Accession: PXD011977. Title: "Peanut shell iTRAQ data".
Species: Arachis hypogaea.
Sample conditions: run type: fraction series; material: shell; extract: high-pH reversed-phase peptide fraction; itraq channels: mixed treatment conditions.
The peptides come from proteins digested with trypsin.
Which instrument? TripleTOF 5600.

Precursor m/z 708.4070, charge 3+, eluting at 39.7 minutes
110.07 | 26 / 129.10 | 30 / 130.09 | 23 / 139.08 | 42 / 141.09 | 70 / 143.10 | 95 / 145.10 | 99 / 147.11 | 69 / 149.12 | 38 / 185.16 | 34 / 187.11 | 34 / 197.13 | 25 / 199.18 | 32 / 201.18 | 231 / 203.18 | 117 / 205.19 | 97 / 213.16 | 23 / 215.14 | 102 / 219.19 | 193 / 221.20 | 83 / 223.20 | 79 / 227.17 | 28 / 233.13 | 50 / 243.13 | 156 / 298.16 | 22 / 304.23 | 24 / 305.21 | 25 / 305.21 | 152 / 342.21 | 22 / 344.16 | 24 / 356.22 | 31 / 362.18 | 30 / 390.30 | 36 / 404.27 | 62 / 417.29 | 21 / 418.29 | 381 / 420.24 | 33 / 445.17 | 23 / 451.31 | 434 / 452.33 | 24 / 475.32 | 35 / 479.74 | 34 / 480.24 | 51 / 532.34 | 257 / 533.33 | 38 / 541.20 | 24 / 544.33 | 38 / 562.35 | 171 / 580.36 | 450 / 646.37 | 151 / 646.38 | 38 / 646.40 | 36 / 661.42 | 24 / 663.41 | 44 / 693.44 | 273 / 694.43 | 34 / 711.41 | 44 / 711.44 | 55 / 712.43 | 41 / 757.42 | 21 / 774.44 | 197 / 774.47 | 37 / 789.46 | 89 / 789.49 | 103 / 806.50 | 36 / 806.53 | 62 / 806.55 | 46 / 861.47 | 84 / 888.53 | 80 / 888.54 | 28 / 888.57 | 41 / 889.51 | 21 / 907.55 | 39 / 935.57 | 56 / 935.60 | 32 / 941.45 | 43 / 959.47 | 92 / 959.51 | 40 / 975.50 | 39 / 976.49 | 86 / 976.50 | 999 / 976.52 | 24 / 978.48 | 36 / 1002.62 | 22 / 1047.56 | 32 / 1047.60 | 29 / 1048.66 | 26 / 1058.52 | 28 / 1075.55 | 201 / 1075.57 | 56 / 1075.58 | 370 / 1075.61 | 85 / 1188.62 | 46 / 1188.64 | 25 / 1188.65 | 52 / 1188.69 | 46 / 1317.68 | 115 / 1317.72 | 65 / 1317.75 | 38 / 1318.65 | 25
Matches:
  [iTRAQ8plex]-LNNQSDVLELLEK[iTRAQ8plex] - confident, 99%
Error: -4.9 ppm; Backbone bonds with an ion: 12 of 12; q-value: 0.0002; Protein: Ankyrin repeat domain-containing protein 2B (Ahy_A05g021723, A0A445CY91); Organism: Arachis hypogaea
What each peak is:
* 185.16 = internal VL-CO
* 199.18 = internal LL-CO
* 213.16 = internal VL
* 215.14 = internal LE-CO
* 227.17 = internal LL
* 243.13 = internal LE
* 305.21 = intact tag
* 356.22 = internal LEL
* 390.30 = a1
* 418.29 = b1
* 445.17 = internal NQSD
* 451.31 = y1
* 532.34 = b2
* 562.35 = y2-H2O
* 580.36 = y2
* 646.38 = b3
* 693.44 = y3
* 757.42 = b4-NH3
* 774.44 = b4
* 806.53 = y4
* 861.47 = b5
* 935.57 = y5
* 959.47 = b6-NH3
* 976.50 = b6
* 1047.56 = a7
* 1048.66 = y6
* 1058.52 = b7-NH3
* 1075.57 = b7
* 1188.65 = b8
* 1317.68 = b9